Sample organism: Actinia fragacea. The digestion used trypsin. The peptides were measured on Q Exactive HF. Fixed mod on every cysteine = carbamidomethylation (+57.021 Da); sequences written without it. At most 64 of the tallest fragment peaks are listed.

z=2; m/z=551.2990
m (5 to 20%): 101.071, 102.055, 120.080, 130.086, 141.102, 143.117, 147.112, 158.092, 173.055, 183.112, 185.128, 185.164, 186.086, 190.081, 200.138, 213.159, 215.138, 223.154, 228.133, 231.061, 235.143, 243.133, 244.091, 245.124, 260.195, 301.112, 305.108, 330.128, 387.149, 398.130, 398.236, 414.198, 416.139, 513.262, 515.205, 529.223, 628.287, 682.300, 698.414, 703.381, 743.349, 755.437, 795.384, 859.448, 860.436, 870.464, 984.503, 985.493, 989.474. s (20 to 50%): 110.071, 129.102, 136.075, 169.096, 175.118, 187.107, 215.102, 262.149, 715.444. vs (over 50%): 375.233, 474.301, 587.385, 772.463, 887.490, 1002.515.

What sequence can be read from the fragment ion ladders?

A precursor at m/z 551.2990 with charge 2+ means a neutral mass of 1100.583 Da.

In the y series, reading runs from the C-terminus and begins at water plus a proton (19.018):
y1 175.118: +156.100 = R
y2 262.149: +87.031 = S
y3 375.233: +113.084 = L/I
y4 474.301: +99.068 = V
y5 587.385: +113.084 = L/I
y6 715.444: +128.059 = Q
y7 772.463: +57.019 = G
y8 887.490: +115.027 = D
y9 1002.515: +115.025 = D
Spacing between the final y ion and MH+: 99.08 = V

b series (read from the N-terminus; start 1.007, a proton):
b2 215.102: +214.095 = a gap that fits D + V (order open)
b3 330.128: +115.026 = D
b4 387.149: +57.021 = G
b5 515.205: +128.056 = Q
b6 628.287: +113.082 = L/I

VDDGQLVISR is the matched peptide, and its calculated mass is 1100.583 Da. The ladders do not distinguish L from I.

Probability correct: 0.99
Peaks accounted for: {"175.118": "y1", "262.149": "y2", "375.233": "y3", "474.301": "y4", "587.385": "y5", "715.444": "y6", "772.463": "y7", "887.490": "y8", "1002.515": "y9", "215.102": "b2", "330.128": "b3", "387.149": "b4", "515.205": "b5", "628.287": "b6", "158.092": "y1-17", "245.124": "y2-17", "698.414": "y6-17", "755.437": "y7-17", "870.464": "y8-17", "984.503": "y9-18", "985.493": "y9-17", "187.107": "a2", "173.055": "internal DG", "185.164": "internal LV-28", "186.086": "internal GQ", "213.159": "internal LV", "231.061": "internal DD", "301.112": "internal DGQ", "398.236": "internal GQLV", "414.198": "internal DGQL", "416.139": "internal DDGQ", "101.071": "imm Q"}